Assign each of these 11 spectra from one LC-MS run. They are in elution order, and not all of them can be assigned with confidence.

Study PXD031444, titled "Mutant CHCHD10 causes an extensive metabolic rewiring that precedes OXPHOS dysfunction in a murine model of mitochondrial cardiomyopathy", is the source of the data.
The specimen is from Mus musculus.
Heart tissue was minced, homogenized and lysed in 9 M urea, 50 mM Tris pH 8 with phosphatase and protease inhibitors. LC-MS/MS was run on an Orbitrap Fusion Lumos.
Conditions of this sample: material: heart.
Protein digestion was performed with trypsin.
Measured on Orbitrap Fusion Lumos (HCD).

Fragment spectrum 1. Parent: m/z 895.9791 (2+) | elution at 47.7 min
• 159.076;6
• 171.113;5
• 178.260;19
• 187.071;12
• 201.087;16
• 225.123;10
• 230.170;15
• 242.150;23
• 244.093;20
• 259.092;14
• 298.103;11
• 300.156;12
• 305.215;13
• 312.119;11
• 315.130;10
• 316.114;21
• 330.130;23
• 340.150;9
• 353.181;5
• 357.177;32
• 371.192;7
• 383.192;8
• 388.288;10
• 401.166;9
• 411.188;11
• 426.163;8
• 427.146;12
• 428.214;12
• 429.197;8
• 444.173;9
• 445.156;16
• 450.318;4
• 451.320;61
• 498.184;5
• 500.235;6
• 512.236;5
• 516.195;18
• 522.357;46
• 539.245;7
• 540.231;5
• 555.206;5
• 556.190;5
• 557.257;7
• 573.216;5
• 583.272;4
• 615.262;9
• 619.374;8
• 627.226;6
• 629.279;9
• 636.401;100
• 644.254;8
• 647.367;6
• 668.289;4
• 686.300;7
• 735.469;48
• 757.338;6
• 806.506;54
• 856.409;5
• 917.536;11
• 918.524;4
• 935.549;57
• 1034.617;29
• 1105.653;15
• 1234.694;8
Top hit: LQDAEEAVEAVNAK[+304.2071]
Estimated confidence: 0.99
Explained intensity: 82% | Backbone bonds with an ion: 12 of 13 | Observed mass: 1789.944 Da
Peaks accounted for:
DA-28 internal	159.076
AV internal	171.113
DA internal	187.071
AE internal	201.087
b2-17	225.123
b2	242.150
QD internal	244.093
EE internal	259.092
DAE-18 internal	298.103
EAV internal	300.156
tag ion	305.215
AEE-18 internal	312.119
QDA internal	315.130
DAE internal	316.114
AEE internal	330.130
b3-17	340.150
b3	357.177
AVEA internal	371.192
AEEA internal	401.166
b4-17	411.188
b4	428.214
EEAV internal	429.197
QDAE internal	444.173
DAEE internal	445.156
y1	451.320
y2	522.357
b5-18	539.245
b5-17	540.231
b5	557.257
y3-17	619.374
y3	636.401
b6-18	668.289
b6	686.300
y4	735.469
b7	757.338
y5	806.506
b8	856.409
y6-18	917.536
y6-17	918.524
y6	935.549
y7	1034.617
y8	1105.653
y9	1234.694

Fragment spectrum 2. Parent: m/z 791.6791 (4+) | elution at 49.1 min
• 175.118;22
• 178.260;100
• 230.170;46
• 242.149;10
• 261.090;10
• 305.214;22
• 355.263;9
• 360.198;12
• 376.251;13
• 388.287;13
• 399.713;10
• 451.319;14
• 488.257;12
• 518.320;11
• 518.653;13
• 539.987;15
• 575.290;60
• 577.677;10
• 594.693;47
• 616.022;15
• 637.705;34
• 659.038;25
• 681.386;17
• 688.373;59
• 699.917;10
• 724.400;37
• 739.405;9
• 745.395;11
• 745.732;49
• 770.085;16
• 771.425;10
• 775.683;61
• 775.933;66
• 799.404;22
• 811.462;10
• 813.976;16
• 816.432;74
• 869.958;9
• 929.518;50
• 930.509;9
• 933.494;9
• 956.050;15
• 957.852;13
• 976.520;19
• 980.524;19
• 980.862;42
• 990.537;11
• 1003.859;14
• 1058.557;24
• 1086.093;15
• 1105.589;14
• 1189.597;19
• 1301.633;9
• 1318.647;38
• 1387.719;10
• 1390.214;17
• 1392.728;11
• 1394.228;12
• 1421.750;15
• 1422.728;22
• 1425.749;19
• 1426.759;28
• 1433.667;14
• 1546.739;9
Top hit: [+304.2071]-K[+304.2071]K[+304.2071]M[+15.9949]EGDLN[+0.9840]EMEIQLSQANR
Estimated confidence: 0.98
Explained intensity: 47% | Backbone bonds with an ion: 12 of 18 | Observed mass: 3162.687 Da
Peaks accounted for:
y1	175.118
tag ion	305.214
y3	360.198
y7-18^2	399.713
y4	488.257
b6^3	539.987
y5	575.290
b7^3	577.677
b8^3	616.022
b9^3	659.038
y6	688.373
b11^3	745.732
precursor-64^4	775.683
precursor-64^4 M+1	775.933
y7-17	799.404
y7	816.432
y8	929.518
y9	1058.557
y10	1189.597
y11	1318.647
b16-17^2	1394.228
y12	1433.667
y13	1546.739

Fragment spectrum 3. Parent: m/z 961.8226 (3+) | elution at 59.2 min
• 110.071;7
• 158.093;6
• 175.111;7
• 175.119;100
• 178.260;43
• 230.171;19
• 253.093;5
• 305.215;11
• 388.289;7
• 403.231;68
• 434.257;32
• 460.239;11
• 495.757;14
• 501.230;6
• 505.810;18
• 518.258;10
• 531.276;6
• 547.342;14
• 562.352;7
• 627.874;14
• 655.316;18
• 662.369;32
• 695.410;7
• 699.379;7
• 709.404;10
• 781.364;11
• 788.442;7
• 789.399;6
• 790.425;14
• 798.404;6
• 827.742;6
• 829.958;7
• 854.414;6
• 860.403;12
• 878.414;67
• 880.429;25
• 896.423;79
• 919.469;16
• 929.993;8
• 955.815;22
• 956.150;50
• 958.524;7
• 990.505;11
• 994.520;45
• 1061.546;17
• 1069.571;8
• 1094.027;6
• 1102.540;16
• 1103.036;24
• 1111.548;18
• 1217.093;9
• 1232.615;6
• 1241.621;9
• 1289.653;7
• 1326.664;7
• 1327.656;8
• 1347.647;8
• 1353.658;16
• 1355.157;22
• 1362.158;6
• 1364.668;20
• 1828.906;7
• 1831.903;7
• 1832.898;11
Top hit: [+304.2071]-EIDQEAAVEVSQLRDP[+15.9949]QHDLDR
Estimated confidence: 0.70
Observed mass: 2882.446 Da
Peaks accounted for:
imm(H)	110.071
y1-17	158.093
y1	175.119
HD internal	253.093
tag ion	305.215
y3	403.231
b1	434.257
y4-17	501.230
y4	518.258
b2	547.342
y5	655.316
b3	662.369
b4	790.425
y7-18	878.414
y7	896.423
b5	919.469
precursor-18^3	955.815
precursor-17^3	956.150
b6	990.505
b15^2	994.520
b7	1061.546
y19-18^2	1102.540
y19-17^2	1103.036
y19^2	1111.548
y21-17^2	1217.093
b9	1289.653
b21^2	1355.157

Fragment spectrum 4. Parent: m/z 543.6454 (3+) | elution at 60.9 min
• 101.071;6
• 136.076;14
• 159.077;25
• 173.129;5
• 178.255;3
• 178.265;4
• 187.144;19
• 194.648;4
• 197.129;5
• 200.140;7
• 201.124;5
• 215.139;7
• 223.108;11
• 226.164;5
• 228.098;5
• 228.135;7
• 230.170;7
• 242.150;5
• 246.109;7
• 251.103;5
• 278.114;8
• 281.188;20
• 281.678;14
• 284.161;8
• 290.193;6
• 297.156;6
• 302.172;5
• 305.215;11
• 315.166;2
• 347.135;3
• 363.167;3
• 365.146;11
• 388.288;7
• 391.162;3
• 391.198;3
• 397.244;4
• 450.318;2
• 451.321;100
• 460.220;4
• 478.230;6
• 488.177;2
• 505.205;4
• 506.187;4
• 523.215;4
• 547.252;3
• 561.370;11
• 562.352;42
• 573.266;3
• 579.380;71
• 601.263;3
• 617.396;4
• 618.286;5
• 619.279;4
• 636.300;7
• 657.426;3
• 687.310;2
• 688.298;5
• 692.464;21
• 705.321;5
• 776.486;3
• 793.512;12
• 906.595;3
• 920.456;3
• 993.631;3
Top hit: SASYNLSLTLQK[+304.2071]
Estimated confidence: 0.99
Explained intensity: 86% | Backbone bonds with an ion: 9 of 11 | Observed mass: 1627.914 Da
Peaks accounted for:
imm(Q)	101.071
imm(Y)	136.076
b2	159.077
LS-28 internal	173.129
LT-28 internal	187.144
LT-18 internal	197.129
NL-28 internal	200.140
LS internal	201.124
LT internal	215.139
SY-28 internal	223.108
y1^2	226.164
b3-18	228.098
NL internal	228.135
LQ internal	242.150
b3	246.109
SY internal	251.103
YN internal	278.114
y2-17^2	281.678
SLT-18 internal	284.161
y2^2	290.193
NLS-18 internal	297.156
SLT internal	302.172
tag ion	305.215
NLS internal	315.166
SYN-18 internal	347.135
SYN internal	365.146
b4-18	391.162
YNL internal	391.198
y1	451.321
SYNL internal	478.230
b5-18	505.205
b5-17	506.187
b5	523.215
y2-18	561.370
y2-17	562.352
y2	579.380
b6-18	618.286
b6-17	619.279
b6	636.300
y3	692.464
b7-18	705.321
y4-17	776.486
y4	793.512
y5	906.595
y6	993.631

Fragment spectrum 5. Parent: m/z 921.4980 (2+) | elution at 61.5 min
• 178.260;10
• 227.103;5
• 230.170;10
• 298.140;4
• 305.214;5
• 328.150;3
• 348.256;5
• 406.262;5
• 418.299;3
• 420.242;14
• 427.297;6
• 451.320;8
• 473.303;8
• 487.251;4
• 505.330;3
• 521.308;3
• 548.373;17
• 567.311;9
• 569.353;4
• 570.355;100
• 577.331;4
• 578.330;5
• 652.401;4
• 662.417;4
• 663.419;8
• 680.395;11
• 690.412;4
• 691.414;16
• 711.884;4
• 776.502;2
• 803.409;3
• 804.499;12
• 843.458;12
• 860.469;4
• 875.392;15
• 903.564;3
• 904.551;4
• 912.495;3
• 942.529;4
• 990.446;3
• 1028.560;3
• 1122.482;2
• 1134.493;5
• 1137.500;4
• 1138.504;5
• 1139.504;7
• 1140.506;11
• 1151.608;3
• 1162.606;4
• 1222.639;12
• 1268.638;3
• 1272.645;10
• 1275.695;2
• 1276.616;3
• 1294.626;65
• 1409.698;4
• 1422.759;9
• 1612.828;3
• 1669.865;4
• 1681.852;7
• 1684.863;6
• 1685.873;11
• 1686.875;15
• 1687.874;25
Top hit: [+304.2071]-DFIYVSQDPK[+304.2071] with a sodium ion in place of a proton (+21.982 Da); the site is not settled
Estimated confidence: 0.90
Observed mass: 1840.981 Da
Peaks accounted for:
tag ion	305.214
b1	420.242
y1	451.320
y2	548.373
b2	567.311
a3	652.401
b3	680.395
y9^2	711.884
b4	843.458
precursor-18^2	912.495
b5	942.529
y7	1162.606
y8	1275.695
b8-18	1276.616
b8	1294.626
y9	1422.759

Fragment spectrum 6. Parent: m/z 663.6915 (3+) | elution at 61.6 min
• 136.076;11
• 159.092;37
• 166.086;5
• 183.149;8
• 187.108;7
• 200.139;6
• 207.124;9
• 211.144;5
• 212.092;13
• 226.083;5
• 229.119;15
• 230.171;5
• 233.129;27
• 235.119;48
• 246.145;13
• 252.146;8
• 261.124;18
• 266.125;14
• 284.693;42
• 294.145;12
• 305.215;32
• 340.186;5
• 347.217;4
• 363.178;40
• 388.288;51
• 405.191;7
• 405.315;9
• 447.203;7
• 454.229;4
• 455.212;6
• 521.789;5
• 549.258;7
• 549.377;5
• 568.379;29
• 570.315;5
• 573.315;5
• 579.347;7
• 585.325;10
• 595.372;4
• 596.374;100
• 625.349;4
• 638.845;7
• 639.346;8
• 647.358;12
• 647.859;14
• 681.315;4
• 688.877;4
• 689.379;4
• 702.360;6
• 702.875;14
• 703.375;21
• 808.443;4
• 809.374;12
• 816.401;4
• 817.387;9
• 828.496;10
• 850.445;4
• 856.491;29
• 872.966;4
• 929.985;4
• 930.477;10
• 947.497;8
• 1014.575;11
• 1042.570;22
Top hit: K[+304.2071]YPYWPHQPIENL
Estimated confidence: 0.85
Also possible: [+304.2071]-KYPYWPHQPIENL - 0.05
Explained intensity: 58% | Backbone bonds with an ion: 8 of 12 | Observed mass: 1988.053 Da
Peaks accounted for under the best match:
imm(Y)	136.076
imm(W)	159.092
y2-17	229.119
y2	246.145
tag ion	305.215
PIE internal	340.186
b3^2	347.217
PHQ internal	363.178
a1	405.315
PYW internal	447.203
PIEN internal	454.229
b5^2	521.789
WPHQ internal	549.258
a2	568.379
b6^2	570.315
PHQPI internal	573.315
b2-17	579.347
y5	585.325
b2	596.374
b7^2	638.845
b7^2 M+1	639.346
PYWPH internal	681.315
PHQPIE internal	702.360
b8^2	702.875
b8^2 M+1	703.375
PYWPHQ internal	809.374
a4	828.496
y7	850.445
b4	856.491
y8-17	930.477
y8	947.497
a5	1014.575
b5	1042.570

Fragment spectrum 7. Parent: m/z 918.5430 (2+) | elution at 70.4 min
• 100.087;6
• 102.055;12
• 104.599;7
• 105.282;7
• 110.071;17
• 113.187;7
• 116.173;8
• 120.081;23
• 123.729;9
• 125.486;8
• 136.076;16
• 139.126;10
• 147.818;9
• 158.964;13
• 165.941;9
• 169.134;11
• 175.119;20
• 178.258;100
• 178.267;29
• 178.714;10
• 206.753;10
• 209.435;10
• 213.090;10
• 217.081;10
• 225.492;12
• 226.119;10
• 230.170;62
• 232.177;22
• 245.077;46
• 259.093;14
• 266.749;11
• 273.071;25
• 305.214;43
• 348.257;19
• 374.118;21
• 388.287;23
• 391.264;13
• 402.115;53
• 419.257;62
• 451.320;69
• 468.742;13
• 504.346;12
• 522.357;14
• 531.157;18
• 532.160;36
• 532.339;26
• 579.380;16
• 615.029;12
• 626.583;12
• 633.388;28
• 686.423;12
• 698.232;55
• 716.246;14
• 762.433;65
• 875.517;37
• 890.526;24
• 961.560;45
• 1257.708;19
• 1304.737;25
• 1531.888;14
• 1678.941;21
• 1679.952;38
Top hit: [+304.2071]-NITEIAD[-18.0106]LTQK[+304.2071]
Estimated confidence: 0.45
Also possible: [+304.2071]-NITEIADLT[-18.0106]QK[+304.2071] - 0.40
Observed mass: 1835.071 Da
Peaks accounted for under the best match:
imm(E)	102.055
tag ion	305.214
a1	391.264
b1	419.257
y1	451.320
a2	504.346
b2	532.339
y2	579.380
b3	633.388
b4	762.433
b5	875.517
y5	890.526
y6	961.560
b9	1257.708
y9	1304.737

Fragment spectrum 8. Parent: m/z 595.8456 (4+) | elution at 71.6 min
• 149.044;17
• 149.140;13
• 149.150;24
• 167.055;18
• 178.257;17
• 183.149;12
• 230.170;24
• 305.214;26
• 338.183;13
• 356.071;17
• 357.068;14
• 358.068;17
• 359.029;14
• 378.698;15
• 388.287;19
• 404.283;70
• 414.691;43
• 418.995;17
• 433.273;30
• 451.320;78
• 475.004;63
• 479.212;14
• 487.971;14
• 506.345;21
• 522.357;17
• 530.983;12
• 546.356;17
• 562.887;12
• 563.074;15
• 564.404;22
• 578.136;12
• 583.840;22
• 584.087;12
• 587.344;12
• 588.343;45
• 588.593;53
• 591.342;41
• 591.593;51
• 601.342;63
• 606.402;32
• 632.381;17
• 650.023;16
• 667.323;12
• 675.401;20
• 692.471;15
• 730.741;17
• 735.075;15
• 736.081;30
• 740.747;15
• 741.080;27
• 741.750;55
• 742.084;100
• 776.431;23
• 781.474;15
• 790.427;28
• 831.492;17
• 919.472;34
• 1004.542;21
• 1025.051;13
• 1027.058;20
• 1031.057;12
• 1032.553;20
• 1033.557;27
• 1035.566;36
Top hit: unidentified
Observed mass: 2379.353 Da

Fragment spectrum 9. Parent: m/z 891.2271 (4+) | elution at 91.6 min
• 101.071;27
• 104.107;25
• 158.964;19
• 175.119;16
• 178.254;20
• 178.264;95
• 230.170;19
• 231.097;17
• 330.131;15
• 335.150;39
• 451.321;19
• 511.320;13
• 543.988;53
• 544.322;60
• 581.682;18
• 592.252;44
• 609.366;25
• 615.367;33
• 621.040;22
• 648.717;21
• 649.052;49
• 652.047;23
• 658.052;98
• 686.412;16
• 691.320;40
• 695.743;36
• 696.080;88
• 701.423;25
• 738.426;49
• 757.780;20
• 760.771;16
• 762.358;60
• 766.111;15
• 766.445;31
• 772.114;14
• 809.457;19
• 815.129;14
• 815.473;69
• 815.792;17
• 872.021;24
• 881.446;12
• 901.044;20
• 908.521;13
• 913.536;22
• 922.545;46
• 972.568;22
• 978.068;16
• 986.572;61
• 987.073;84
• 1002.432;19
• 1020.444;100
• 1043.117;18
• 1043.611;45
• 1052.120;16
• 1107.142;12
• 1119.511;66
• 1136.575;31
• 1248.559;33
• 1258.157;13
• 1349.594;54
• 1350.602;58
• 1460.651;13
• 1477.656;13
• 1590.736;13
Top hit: [+304.2071]-K[+304.2071]K[+304.2071]M[+15.9949]ESD[-18.0106]LTQLQTEVEEAVQEC[+57.0215]R
Estimated confidence: 0.40
Also possible: [+304.2071]-K[+304.2071]K[+304.2071]M[+15.9949]E[-18.0106]SDLTQLQTEVEEAVQEC[+57.0215]R - 0.30; [+304.2071]-K[+304.2071]K[+304.2071]M[+15.9949]ES[-18.0106]DLTQLQTEVEEAVQEC[+57.0215]R - 0.20
Observed mass: 3560.879 Da
Peaks accounted for under the best match:
imm(Q)	101.071
y1	175.119
TE internal	231.097
EEA internal	330.131
y2	335.150
b6^3	543.988
b6^3 M+1	544.322
b7^3	581.682
y4	592.252
b8^3	615.367
b9^3	658.052
y5	691.320
b10^3	695.743
b10^3 M+1	696.080
b11^3	738.426
y6	762.358
b12^3	772.114
b13^3	815.129
b6^2	815.473
b7^2	872.021
b8-18^2	913.536
b8^2	922.545
b9-17^2	978.068
b9^2	986.572
b9^2 M+1	987.073
y8-18	1002.432
y8	1020.444
b10^2	1043.117
b11^2	1107.142
y9	1119.511
y10	1248.559
y11	1349.594
y11 M+1	1350.602
y12	1477.656
y13	1590.736

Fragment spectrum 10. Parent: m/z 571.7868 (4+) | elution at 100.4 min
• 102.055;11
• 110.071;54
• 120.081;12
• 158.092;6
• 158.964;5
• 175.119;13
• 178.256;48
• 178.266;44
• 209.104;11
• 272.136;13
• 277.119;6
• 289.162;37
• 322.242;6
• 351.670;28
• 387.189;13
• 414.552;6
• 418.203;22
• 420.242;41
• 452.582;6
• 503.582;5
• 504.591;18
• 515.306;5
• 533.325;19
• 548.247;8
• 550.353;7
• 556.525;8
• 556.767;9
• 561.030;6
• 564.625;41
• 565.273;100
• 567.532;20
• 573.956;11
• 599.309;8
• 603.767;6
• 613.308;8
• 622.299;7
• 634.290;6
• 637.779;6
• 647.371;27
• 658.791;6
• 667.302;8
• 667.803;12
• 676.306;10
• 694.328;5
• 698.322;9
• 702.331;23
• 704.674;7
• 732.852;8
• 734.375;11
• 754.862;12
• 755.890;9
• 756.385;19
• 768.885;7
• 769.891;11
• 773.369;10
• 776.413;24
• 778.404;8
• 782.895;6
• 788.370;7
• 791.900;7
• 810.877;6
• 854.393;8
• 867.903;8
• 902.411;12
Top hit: [+304.2071]-DLNELQTLIEAHFENR + a calcium ion in place of two protons (+37.947 Da) (site open)
Estimated confidence: 0.90
Observed mass: 2283.118 Da
Peaks accounted for:
imm(E)	102.055
imm(H)	110.071
imm(F)	120.081
y1-17	158.092
y1	175.119
AH internal	209.104
y2-17	272.136
FE internal	277.119
y2	289.162
y5^2	351.670
y6^2	387.189
y3	418.203
b1	420.242
y12^3	503.582
b2	533.325
y4-17	548.247
y4	565.273
precursor-17^4	567.532
y15^3	622.299
y10^2	634.290
b3	647.371
y11^2	698.322
y5	702.331
y12^2	754.862
y6	773.369
b4	776.413
y13-17^2	810.877

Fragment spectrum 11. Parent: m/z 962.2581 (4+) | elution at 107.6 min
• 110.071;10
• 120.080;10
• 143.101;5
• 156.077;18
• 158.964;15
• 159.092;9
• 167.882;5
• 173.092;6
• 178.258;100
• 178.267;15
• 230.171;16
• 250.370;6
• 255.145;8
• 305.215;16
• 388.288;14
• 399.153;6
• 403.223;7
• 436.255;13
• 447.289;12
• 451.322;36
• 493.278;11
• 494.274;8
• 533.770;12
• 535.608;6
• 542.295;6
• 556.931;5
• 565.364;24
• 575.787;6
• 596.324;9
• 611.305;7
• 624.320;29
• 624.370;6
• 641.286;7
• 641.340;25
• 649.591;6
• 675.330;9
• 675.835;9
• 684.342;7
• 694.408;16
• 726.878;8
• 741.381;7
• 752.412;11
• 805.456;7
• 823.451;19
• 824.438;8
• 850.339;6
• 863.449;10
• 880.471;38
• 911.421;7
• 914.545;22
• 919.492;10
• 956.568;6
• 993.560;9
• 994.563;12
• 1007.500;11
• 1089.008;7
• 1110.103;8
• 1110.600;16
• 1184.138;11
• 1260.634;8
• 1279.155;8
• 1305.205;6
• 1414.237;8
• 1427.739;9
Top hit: MGMK[+304.2071]AQDTAELFFEDVRLPANALLGEENK[+304.2071]
Estimated confidence: 0.90
Explained intensity: 36% | Backbone bonds with an ion: 11 of 28 | Observed mass: 3845.003 Da
Peaks accounted for:
imm(F)	120.080
tag ion	305.215
b5-18^2	403.223
y1	451.322
b7^2	533.770
y2	565.364
b8-17^2	575.787
b9-17^2	611.305
b10-18^2	675.330
b10-18^2 M+1	675.835
b10^2	684.342
y3	694.408
b4	752.412
b5	823.451
y5-17	863.449
y5	880.471
y14^2	914.545
y6	993.560
y17^2	1110.103
y17^2 M+1	1110.600